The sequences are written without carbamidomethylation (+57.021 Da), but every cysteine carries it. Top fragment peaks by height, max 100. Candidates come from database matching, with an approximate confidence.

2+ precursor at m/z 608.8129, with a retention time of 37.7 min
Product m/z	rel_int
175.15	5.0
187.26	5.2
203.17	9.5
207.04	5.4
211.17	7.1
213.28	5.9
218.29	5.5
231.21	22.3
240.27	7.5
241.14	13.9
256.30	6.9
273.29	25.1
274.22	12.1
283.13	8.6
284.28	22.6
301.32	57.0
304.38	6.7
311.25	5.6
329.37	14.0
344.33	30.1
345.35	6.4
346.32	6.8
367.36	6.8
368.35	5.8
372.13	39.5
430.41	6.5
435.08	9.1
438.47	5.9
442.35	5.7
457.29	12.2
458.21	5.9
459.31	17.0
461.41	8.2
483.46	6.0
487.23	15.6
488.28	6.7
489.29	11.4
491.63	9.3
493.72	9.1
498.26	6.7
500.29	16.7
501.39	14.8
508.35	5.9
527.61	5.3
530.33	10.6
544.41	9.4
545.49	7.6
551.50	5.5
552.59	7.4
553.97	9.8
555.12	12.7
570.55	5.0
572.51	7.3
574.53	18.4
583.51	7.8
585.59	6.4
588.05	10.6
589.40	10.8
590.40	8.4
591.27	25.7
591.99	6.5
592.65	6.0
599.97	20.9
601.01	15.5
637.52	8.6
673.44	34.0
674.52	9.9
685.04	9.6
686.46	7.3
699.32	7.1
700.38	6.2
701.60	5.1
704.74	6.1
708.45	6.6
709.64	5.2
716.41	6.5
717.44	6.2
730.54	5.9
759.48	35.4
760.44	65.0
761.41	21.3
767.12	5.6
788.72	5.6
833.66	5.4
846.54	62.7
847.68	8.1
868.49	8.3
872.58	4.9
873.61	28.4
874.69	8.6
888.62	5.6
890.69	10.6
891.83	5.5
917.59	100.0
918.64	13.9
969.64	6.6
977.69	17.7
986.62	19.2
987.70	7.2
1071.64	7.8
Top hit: TELLSGEGTGPR
Confidence in the match: 0.99
Close rivals: n/a
Modifications: none
Monoisotopic mass: 1215.6095 Da
Intensity explained: 29%
Cleavages seen: 8 of 11
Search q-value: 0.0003
Protein match: Transforming, acidic coiled-coil containing protein 2 (Tacc2, E9Q8T1)
Measured neutral mass: 1215.611 Da
What each peak is: 175.15: y1, 329.37: y3, 430.41: y4, 487.23: y5, 673.44: y7, 760.44: y8, 873.61: y9, 986.62: y10, 231.21: b2, 344.33: b3, 457.29: b4, 544.41: b5, 730.54: b7, 888.62: b9, 311.25: y3-H2O, 969.64: y10-NH3, 213.28: b2-H2O, 583.51: b6-H2O, 203.17: a2, 599.97: prec-H2O(2+), 488.28: y5 iso1, 674.52: y7 iso1, 761.41: y8 iso1, 874.69: y9 iso1, 987.70: y10 iso1

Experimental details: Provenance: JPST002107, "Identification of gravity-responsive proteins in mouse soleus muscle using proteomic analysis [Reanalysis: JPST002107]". Sample species: Mus musculus. The enzyme used for digestion was trypsin. Which instrument and fragmentation? LTQ Orbitrap Elite and CID. Low-resolution MS/MS; allow 0.5 m/z on fragment masses.